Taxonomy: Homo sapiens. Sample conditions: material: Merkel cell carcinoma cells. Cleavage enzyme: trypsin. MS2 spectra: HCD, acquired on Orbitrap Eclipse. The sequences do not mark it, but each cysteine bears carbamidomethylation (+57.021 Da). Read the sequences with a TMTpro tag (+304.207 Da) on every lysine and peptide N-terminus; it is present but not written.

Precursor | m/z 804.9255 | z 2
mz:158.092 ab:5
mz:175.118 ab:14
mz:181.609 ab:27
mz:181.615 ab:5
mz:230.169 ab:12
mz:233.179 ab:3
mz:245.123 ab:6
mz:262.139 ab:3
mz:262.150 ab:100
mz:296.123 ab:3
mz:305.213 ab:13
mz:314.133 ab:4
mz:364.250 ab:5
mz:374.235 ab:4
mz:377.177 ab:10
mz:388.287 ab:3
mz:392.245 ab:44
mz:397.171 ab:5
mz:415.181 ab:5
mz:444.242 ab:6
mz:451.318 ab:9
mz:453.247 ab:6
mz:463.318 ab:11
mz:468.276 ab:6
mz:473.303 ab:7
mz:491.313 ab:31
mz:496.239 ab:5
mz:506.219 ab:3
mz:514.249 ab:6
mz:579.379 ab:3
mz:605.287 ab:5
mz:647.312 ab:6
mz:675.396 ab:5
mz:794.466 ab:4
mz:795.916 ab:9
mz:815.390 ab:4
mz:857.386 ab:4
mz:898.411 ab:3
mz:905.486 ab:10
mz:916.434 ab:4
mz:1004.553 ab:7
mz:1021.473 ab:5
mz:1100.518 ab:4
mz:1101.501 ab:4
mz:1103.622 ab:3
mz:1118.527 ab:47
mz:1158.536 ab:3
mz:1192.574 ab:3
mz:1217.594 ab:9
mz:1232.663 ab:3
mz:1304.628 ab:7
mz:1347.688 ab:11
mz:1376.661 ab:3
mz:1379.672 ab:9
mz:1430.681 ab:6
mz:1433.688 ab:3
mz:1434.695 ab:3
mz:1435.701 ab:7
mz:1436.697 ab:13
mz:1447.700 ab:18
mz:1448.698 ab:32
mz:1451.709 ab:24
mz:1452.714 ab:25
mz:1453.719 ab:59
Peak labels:
175.118	y1 +R
262.150	y2 +S
377.177	y3 +D
506.219	y4 +E
605.287	y5 +V
1021.473	y9
1118.527	y10 +P
1217.594	y11 +V
392.245	b1 +S
491.313	b2 +V
675.396	b4 +PS
905.486	b6 +ET
1004.553	b7 +V
1103.622	b8 +V
1232.663	b9 +E
1347.688	b10 +D
158.092	y1-NH3
245.123	y2-NH3
916.434	y8-H2O
1100.518	y10-H2O
1101.501	y10-NH3
473.303	b2-H2O
364.250	a1
463.318	a2
795.916	parent-H2O++
296.123	internal PSE-H2O
314.133	internal PSE
415.181	internal PSET
514.249	internal PSETV
305.213	cleaved tag
Interpretation: SVPSETVVEDSR
P(correct): 99%
Lower-ranked matches: none close
Mods: only the fixed ones
Chemical formula: C61[13C]7H114N16[15N]2O26
Matched intensity: 54%
Cleavages seen: 10 of 11
Taxon: Homo sapiens
Measured neutral mass: 1607.836 Da
Stretches of unproven order: E5-T6